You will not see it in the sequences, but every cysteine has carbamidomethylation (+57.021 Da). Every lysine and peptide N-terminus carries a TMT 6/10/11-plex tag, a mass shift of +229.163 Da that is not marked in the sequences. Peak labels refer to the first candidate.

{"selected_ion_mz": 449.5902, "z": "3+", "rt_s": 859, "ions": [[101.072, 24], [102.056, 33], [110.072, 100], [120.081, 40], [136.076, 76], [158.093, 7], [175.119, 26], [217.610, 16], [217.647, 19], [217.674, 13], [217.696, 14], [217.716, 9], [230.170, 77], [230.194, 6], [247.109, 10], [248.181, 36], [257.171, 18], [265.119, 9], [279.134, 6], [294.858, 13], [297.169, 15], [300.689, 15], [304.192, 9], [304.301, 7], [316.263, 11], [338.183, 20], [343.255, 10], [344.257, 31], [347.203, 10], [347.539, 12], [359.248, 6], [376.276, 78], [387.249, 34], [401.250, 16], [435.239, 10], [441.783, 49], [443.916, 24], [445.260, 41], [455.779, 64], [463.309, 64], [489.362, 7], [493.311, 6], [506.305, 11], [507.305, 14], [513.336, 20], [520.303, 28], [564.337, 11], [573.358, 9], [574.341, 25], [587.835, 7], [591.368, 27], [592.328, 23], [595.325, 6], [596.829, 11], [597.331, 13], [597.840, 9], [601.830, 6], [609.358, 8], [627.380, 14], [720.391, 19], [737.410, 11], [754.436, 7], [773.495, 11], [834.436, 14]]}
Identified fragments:
y1 +K	376.28
y2 +H	513.34
y2^2	257.17
y3 +N	627.38
b2 +TN	445.26
b3 +F	592.33
b4 +Q	720.39
b5 +N	834.44
y1-17	359.25
a3	564.34
prec-17^3	443.92
imm(Q)	101.07
imm(H)	110.07
imm(F)	120.08
tag ion	230.17
Best candidate: TNFQNHK [95%]
Formula: C54[13C]8H97N15[15N]2O16
Share of listed intensity explained: 37%
Cleavages seen: 5 of 6
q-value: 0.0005
Observed mass: 1345.749 Da
Residues the ladder does not order: T1-N2

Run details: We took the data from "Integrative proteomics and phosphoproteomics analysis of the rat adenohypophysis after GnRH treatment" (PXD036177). Biological source: Rattus norvegicus. Experimental condition: material: adenohypophysis; multiplexed conditions: negative control and GnRH (gonadorelin) treated. The protease used was trypsin. Acquisition: HCD on Q Exactive HF.